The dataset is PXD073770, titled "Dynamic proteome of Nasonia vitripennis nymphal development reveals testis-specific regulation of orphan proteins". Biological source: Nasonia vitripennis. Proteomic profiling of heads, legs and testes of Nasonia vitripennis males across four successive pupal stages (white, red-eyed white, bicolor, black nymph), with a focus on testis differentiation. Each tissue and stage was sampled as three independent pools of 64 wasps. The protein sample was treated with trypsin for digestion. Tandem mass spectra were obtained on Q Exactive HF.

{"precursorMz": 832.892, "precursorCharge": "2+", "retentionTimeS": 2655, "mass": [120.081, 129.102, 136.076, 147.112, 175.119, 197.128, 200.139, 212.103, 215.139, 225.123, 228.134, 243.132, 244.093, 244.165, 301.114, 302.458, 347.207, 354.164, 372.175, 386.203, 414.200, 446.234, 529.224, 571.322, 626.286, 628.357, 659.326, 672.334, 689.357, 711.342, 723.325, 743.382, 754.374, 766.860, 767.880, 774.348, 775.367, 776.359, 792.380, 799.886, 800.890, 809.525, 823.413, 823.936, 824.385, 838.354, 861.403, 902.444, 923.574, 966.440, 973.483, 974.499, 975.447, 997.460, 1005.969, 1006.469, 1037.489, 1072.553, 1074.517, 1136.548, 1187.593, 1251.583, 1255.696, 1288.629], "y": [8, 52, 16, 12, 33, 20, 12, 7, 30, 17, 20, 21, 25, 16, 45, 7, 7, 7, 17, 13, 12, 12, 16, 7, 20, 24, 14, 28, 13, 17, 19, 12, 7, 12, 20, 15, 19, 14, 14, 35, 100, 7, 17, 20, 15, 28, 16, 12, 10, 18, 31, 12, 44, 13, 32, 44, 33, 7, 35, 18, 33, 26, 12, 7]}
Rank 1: DQGIDVAKDAMAM(ox)QR
Assignment confidence: low
Not ruled out: DQGIDVAKDAM(ox)AMQR (low)
The doubt is over which residue is modified.
Protein: Heat shock 70 kDa protein cognate 5 (A0A7M7LL53); Position in protein: 298-312; Precursor neutral mass: 1663.769 Da
Labelled peaks under the best match: 800.890 -> precursor-CH4SO++ | 301.114 -> b3+ | 175.119 -> y1+ | 1037.489 -> y9+ | 973.483 -> y9-CH4SO+ | 838.354 -> y7+ | 1251.583 -> y11+ | 244.093 -> b2+ | 626.286 -> y11++ | 775.367 -> y14++ | 723.325 -> y6+ | 1136.548 -> y10+ | 966.440 -> y8+ | 711.342 -> y13++ | 529.224 -> b5+ | 824.385 -> precursor-NH3++ | 659.326 -> y6-CH4SO+ | 386.203 -> a4+ | 766.860 -> y14-NH3++ | 414.200 -> b4+ | 902.444 -> y8-CH4SO+ | 1072.553 -> y10-CH4SO+
Further peaks fit a co-eluting peptide: VGAFTLVNGDKDEAAR (2+, m/z 831.92): 228.134 -> b3+ | 446.234 -> y4+ | 689.357 -> y6+ | 861.403 -> y8+ | 975.447 -> y9+ | 1074.517 -> y10+ | 1187.593 -> y11+